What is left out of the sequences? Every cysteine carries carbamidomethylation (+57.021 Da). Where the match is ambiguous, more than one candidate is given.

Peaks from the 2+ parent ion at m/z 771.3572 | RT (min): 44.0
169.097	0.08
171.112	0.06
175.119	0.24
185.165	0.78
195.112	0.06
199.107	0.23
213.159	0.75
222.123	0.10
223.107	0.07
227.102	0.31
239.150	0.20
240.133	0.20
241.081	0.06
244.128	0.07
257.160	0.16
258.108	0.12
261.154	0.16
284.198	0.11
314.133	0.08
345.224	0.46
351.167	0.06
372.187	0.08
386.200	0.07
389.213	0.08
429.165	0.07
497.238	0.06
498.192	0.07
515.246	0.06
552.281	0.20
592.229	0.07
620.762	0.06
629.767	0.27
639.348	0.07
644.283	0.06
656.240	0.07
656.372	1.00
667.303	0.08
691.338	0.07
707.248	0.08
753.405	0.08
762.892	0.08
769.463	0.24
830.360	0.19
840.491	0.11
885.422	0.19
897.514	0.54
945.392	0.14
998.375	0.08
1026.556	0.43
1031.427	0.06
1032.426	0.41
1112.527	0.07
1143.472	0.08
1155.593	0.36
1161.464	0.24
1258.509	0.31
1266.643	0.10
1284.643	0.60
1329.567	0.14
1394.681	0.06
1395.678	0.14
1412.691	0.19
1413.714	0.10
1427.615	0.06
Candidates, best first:
1) IVAPESN[+0.9840]YDYQNK: 99%
PTMs: deamidation on N7
Elemental formula: C68H100N16O25
Mass error: -3.1 ppm
Protein: D-alanine--D-alanine ligase (ddl, Q1LIM8)
Position in protein: 212-224
Order not shown by the fragments: I1-V2, N12-K13
Annotation:
185.17,a2+
213.16,b2+
1032.43,y8+
1258.51,y10+
629.77,y10++
1161.46,y9+
552.28,y4+
830.36,y6+
261.15,y2+
1329.57,y11+
945.39,y7+
284.20,b3+
314.13,int. PES
389.21,y3+
667.30,y5+
1143.47,y9-H2O+
372.19,y3-NH3+
707.25,int. PESN[+0.9840]YD
244.13,y2-NH3+
620.76,y10-H2O++

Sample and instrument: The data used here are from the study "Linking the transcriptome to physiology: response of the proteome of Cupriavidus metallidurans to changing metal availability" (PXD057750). The sample derives from Cupriavidus metallidurans CH34. Cupriavidus metallidurans CH34 and its plasmid-free derivative AE104 were challenged with a toxic metal mix or starved of metals with EDTA and compared with untreated controls. Label-free bottom-up proteomics measured the proteome changes after 3 hours (1.5 cell duplications), in soluble and membrane fractions. Conditions of this sample: medium: Tris-buffered mineral salt medium with sodium gluconate. The protein sample was treated with trypsin for digestion. Run on Orbitrap Exploris 480, fragmented with HCD.